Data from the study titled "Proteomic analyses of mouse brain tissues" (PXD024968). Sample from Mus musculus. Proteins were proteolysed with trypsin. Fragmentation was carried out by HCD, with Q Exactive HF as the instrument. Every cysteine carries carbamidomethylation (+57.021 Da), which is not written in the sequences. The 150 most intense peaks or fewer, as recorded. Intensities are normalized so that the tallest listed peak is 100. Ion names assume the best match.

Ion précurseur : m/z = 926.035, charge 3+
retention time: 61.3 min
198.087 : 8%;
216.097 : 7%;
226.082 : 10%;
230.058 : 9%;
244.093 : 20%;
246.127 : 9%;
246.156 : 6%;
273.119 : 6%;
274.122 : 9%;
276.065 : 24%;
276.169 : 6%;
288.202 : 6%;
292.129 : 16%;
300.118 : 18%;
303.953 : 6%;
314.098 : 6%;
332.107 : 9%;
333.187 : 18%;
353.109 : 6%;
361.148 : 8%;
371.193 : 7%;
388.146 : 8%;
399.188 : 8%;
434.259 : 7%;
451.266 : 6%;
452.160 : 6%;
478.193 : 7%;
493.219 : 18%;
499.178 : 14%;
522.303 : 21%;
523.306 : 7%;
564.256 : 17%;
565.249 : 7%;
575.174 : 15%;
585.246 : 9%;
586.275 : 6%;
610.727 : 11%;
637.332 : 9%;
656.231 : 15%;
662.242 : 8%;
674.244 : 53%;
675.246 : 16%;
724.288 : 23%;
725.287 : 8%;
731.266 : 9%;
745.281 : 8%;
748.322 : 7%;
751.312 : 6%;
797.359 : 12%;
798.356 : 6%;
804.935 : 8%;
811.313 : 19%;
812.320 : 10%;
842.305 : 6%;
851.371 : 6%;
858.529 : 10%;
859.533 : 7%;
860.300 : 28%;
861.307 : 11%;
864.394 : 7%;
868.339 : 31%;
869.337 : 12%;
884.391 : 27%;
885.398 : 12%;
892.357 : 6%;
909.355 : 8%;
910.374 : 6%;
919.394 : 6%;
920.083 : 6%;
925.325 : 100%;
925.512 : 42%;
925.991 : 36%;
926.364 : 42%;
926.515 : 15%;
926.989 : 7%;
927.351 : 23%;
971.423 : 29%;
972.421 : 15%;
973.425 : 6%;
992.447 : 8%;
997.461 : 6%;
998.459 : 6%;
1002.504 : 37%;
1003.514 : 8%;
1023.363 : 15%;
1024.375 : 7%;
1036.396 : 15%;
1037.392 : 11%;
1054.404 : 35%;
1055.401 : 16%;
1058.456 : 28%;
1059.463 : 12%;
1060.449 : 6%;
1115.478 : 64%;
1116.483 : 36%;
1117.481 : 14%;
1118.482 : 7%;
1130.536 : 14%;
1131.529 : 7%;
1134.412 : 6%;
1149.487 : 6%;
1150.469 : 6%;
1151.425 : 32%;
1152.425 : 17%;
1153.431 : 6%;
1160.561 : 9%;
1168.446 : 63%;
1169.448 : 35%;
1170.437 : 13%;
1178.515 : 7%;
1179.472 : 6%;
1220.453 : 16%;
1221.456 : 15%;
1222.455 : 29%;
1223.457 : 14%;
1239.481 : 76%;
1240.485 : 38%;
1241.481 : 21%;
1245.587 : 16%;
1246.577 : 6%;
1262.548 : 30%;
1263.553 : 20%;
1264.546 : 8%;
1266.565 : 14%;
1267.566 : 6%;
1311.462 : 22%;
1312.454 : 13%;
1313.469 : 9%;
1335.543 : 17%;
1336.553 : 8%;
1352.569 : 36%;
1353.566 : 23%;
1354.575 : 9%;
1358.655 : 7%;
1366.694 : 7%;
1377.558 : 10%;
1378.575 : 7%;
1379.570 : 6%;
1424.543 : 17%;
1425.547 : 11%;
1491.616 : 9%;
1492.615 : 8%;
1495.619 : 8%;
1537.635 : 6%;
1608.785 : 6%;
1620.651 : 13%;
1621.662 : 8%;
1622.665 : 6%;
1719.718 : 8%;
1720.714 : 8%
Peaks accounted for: 246.156 y2, 333.187 y3, 493.219 y4, 564.256 y5, 724.288 y6, 811.313 y7, 868.339 y8, 1054.404 y10, 1168.446 y11, 1239.481 y12, 1352.569 y13, 276.065 b2, 575.174 b5, 674.244 b6, 731.266 b7, 860.300 b8, 1023.363 b9, 1151.425 b10, 1311.462 b11, 1424.543 b12, 1537.635 b13, 1036.396 y10-H2O, 1222.455 y12-NH3, 1335.543 y13-NH3, 1150.469 y21-NH3^2, 656.231 b6-H2O, 842.305 b8-H2O, 1134.412 b10-NH3, 246.127 int CI-CO, 274.122 int CI, 292.129 int YQ, 300.118 int DPS, 399.188 int PSDV, 452.160 int YQC, 478.193 int GEYQ, 675.246 b6 isotope, 725.287 y6 isotope, 812.320 y7 isotope, 861.307 b8 isotope, 869.337 y8 isotope, 1037.392 y10-H2O isotope, 1055.401 y10 isotope, 1152.425 b10 isotope, 1153.431 b10 2nd isotope, 1169.448 y11 isotope, 1223.457 y12-NH3 isotope, 1240.485 y12 isotope, 1241.481 y12 2nd isotope, 1312.454 b11 isotope, 1336.553 y13-NH3 isotope, 1353.566 y13 isotope, 1354.575 y13 2nd isotope, 1425.547 b12 isotope
Peptide: CDPSDVGEYQCIIANEGGSCACSAR
Est. probability: 90%
PTMs: only the fixed ones; Formula: C108H170N34O44S4; Calculated monoisotopic mass: 2775.0993 Da; Intensity explained: 45%; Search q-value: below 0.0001; Protein match: Titin (Ttn, A2ASS6); Location: 5905-5929; Taxon: Mus musculus; Order not fixed by the main ion series: C1-D2, P3-D5, E16-G17, A24-R25
Probably co-isolated: QDSGQYTFKVENDFGSSSCDAYLR, 3+, precursor 925.41. Ions: 244.093 b2, 288.202 y2, 388.146 b4, 451.266 y3, 522.303 y4, 637.332 y5, 797.359 y6, 884.391 y7, 971.423 y8, 1058.456 y9, 1115.478 y10, 1262.548 y11, 1491.616 y13, 1620.651 y14, 1719.718 y15